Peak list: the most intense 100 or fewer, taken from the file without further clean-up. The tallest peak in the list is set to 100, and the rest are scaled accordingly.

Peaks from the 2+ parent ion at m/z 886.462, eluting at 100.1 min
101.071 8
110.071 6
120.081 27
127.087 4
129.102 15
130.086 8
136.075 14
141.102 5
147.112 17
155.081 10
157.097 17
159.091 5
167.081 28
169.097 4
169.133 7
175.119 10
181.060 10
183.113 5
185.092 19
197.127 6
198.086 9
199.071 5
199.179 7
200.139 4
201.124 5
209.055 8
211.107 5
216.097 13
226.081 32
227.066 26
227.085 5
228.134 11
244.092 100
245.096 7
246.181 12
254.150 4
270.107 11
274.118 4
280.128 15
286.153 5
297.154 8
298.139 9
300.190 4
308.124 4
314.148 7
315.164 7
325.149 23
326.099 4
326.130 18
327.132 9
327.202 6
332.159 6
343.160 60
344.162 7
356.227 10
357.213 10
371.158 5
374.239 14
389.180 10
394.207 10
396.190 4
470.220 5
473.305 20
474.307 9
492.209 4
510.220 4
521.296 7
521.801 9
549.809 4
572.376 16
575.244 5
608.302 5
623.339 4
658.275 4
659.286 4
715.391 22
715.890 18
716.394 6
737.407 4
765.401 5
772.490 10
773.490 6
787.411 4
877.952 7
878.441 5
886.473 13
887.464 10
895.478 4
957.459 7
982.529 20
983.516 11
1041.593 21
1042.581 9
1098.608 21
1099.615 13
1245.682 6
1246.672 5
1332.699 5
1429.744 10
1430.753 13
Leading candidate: QDVPSFGPGDTVVVQVK, very high
Theoretical neutral mass: 1770.9152 Da | Intensity explained: 74% | Cleavages seen: 12 of 16 | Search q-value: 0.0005 | Neutral mass: 1770.909 Da
Fragment ions: 101.071 is a1, 120.081 is imm F, 127.087 is int GP-CO, 129.102 is y1-H2O, 130.086 is y1-NH3, 147.112 is y1, 155.081 is int GP, 157.097 is int PS-CO, 167.081 is int PS-H2O, 169.133 is int VP-CO, 183.113 is int TV-H2O, 185.092 is int PS, 197.127 is int VP, 200.139 is int VQ-CO, 201.124 is int TV, 216.097 is a2, 226.081 is b2-H2O, 227.066 is b2-NH3, 227.085 is b2-H2O isotope, 228.134 is int VQ, 244.092 is b2, 245.096 is b2 isotope, 246.181 is y2, 270.107 is int PGD, 300.190 is int TVV, 314.148 is int PSF-H2O, 315.164 is a3, 325.149 is b3-H2O, 326.130 is b3-NH3, 327.132 is int GPGD, 327.202 is int VVQ, 332.159 is int PSF, 343.160 is b3, 344.162 is b3 isotope, 356.227 is y3-H2O, 357.213 is y3-NH3, 371.158 is int PGDT, 374.239 is y3, 389.180 is int PSFG, 470.220 is int PGDTV, 473.305 is y4, 474.307 is y4 isotope, 510.220 is b5-NH3, 521.296 is y10 2+, 549.809 is y11 2+, 572.376 is y5, 623.339 is y12 2+, 715.391 is y14 2+, 715.890 is y14 2+ isotope, 716.394 is y14 2+ 2nd isotope, 772.490 is y7, 773.490 is y7 isotope, 877.952 is precursor-NH3 2+, 1041.593 is y10, 1098.608 is y11, 1099.615 is y11 isotope, 1245.682 is y12, 1332.699 is y13, 1429.744 is y14, 1430.753 is y14 isotope

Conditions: Digestion: trypsin. Fragmentation was carried out by HCD, with Q Exactive as the instrument.